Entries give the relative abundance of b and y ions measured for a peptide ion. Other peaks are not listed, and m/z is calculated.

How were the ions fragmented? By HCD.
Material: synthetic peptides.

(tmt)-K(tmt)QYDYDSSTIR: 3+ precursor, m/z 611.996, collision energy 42
[175.119, 87%] <y1> / [288.203, 10%] <y2> / [294.218, 16%] <b1++> / [358.247, 22%] <b2++> / [389.251, 6%] <y3> / [439.779, 11%] <b3++> / [476.283, 8%] <y4> / [497.292, 97%] <b4++> /
[563.315, 100%] <y5> / [578.824, 15%] <b5++> / [587.428, 5%] <b1> / [636.337, 93%] <b6++> / [678.342, 15%] <y6> / [679.853, 32%] <b7++> / [715.487, 3%] <b2> / [723.369, 19%] <b8++> /
[773.893, 5%] <b9++> / [841.405, 48%] <y7> / [956.432, 10%] <y8> / [1119.495, 8%] <y9> / [1247.554, 7%] <y10>

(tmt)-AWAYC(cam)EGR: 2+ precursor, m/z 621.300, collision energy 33
[175.119, 27%] <y1> / [232.140, 100%] <y2> / [301.207, 63%] <b1> / [361.183, 6%] <y3> / [487.287, 28%] <b2> / [521.214, 7%] <y4> / [558.324, 48%] <b3> / [684.277, 15%] <y5> /
[721.387, 42%] <b4> / [755.314, 26%] <y6> / [881.418, 20%] <b5> / [941.393, 45%] <y7> / [1010.460, 40%] <b6> / [1067.482, 12%] <b7>

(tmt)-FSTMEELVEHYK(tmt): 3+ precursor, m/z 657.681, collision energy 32
[338.703, 62%] <y3++> / [376.276, 71%] <y1> / [403.224, 23%] <y4++> / [452.758, 21%] <y5++> / [464.271, 4%] <b2> / [509.300, 15%] <y6++> / [539.339, 100%] <y2> / [565.318, 9%] <b3> /
[676.398, 70%] <y3> / [696.359, 16%] <b4> / [716.853, 18%] <b10++> / [797.903, 5%] <y11++> / [798.384, 10%] <b11++> / [805.441, 52%] <y4> / [825.401, 28%] <b5> / [904.509, 16%] <y5> /
[954.444, 92%] <b6> / [1067.528, 57%] <b7> / [1166.596, 23%] <b8> / [1295.639, 35%] <b9>

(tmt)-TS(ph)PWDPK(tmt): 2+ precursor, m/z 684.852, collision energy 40
[331.218, 8%] <b1> / [376.276, 9%] <y1> / [473.328, 100%] <y2> / [498.216, 2%] <b2> / [588.355, 3%] <y3> / [871.488, 4%] <y5> / [896.375, 2%] <b5>

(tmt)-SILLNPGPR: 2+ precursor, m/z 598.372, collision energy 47
[175.119, 17%] <y1> / [272.172, 11%] <y2> / [317.202, 62%] <b1> / [329.193, 5%] <y3> / [426.246, 42%] <y4> / [430.286, 75%] <b2> / [540.289, 8%] <y5> / [543.370, 100%] <b3> /
[653.373, 9%] <y6> / [656.454, 40%] <b4> / [766.457, 10%] <y7> / [770.497, 25%] <b5> / [879.541, 6%] <y8>

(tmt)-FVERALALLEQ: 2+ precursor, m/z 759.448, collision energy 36
[147.076, 34%] <y1> / [276.119, 8%] <y2> / [377.239, 14%] <b1> / [389.203, 5%] <y3> / [416.748, 3%] <b5++> / [473.290, 12%] <b6++> / [476.307, 5%] <b2> / [508.808, 28%] <b7++> /
[565.350, 58%] <b8++> / [605.350, 8%] <b3> / [621.892, 61%] <b9++> / [686.408, 100%] <y6> / [761.451, 4%] <b4> / [913.547, 6%] <y8> / [945.572, 4%] <b6> / [1016.609, 11%] <b7> /
[1042.589, 3%] <y9> / [1129.693, 17%] <b8> / [1141.658, 9%] <y10> / [1242.777, 9%] <b9> / [1371.820, 7%] <b10>

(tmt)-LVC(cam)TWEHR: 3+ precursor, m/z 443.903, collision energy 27
[156.593, 10%] <y2++> / [175.119, 23%] <y1> / [221.114, 4%] <y3++> / [312.178, 55%] <y2> / [314.154, 18%] <y4++> / [343.254, 31%] <b1> / [364.677, 11%] <y5++> / [441.220, 100%] <y3> /
[442.323, 82%] <b2> / [444.693, 7%] <y6++> / [494.227, 1%] <y7++> / [578.295, 4%] <b7++> / [602.353, 38%] <b3> / [627.300, 68%] <y4> / [703.401, 52%] <b4> / [728.347, 32%] <y5> /
[888.378, 4%] <y6> / [889.480, 6%] <b5> / [1018.523, 4%] <b6>

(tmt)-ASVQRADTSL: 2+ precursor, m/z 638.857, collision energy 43
[132.102, 12%] <y1> / [219.134, 25%] <y2> / [301.207, 26%] <b1> / [320.182, 3%] <y3> / [386.237, 25%] <b5++> / [388.239, 53%] <b2> / [421.756, 5%] <b6++> / [479.269, 100%] <b7++> /
[487.308, 81%] <b3> / [529.793, 5%] <b8++> / [573.309, 11%] <b9++> / [615.366, 41%] <b4> / [662.347, 4%] <y6> / [790.405, 3%] <y7> / [889.474, 3%] <y8> / [957.531, 2%] <b7> /
[976.506, 10%] <y9>

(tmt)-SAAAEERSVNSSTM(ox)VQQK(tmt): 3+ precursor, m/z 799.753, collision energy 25
[317.202, 8%] <b1> / [376.276, 18%] <y1> / [388.239, 10%] <b2> / [459.276, 5%] <b3> / [472.754, 10%] <b7++> / [490.276, 4%] <y6++> / [504.334, 18%] <y2> / [516.270, 5%] <b8++> /
[622.825, 8%] <b10++> / [632.393, 21%] <y3> / [659.356, 62%] <b5> / [709.857, 4%] <b12++> / [731.461, 8%] <y4> / [760.381, 11%] <b13++> / [788.399, 18%] <b6> / [805.430, 26%] <y12++> /
[833.899, 15%] <b14++> / [869.951, 100%] <y13++> / [883.433, 16%] <b15++> / [947.462, 16%] <b16++> / [969.991, 5%] <y15++> / [1005.510, 10%] <y16++> / [1011.492, 16%] <b17++> / [1041.028, 11%] <y17++>